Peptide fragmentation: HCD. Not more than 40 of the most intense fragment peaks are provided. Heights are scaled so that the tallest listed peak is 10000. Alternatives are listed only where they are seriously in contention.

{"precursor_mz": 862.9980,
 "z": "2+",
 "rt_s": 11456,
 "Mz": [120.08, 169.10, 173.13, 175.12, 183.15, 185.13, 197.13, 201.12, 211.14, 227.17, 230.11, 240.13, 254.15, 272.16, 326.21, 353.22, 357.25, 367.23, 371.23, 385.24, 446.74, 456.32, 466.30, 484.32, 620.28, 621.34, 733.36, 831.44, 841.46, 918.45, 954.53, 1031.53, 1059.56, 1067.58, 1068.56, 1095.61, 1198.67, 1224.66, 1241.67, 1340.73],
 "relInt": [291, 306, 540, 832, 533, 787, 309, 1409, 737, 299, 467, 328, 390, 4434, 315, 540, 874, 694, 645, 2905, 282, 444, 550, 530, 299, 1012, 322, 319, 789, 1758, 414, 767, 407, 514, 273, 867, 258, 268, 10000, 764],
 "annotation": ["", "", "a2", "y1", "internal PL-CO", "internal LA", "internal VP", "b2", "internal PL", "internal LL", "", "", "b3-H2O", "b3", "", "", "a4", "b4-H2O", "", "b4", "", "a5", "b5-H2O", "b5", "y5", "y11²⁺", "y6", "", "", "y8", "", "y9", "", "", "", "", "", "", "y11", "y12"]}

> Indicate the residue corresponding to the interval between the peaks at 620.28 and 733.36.
The gap is 113.08, which matches leucine or isoleucine (L/I), residue mass 113.08.

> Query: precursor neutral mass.
It is 1723.981 Da, since (m/z − 1.00728) × 2 gives that value.

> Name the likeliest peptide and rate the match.
SLALVPLLGQLC(+57.02)VADR (very likely)

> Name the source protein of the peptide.
Peptidyl-glycine alpha-amidating monooxygenase (PAM, P19021), residues 688 to 703.

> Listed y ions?
y1, y5, y6, y8, y9, y11 and y12.

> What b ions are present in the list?
b2, b3, b4 and b5.

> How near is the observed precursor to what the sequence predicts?
With a calculated m/z of 862.9900, the error comes to +9.3 ppm.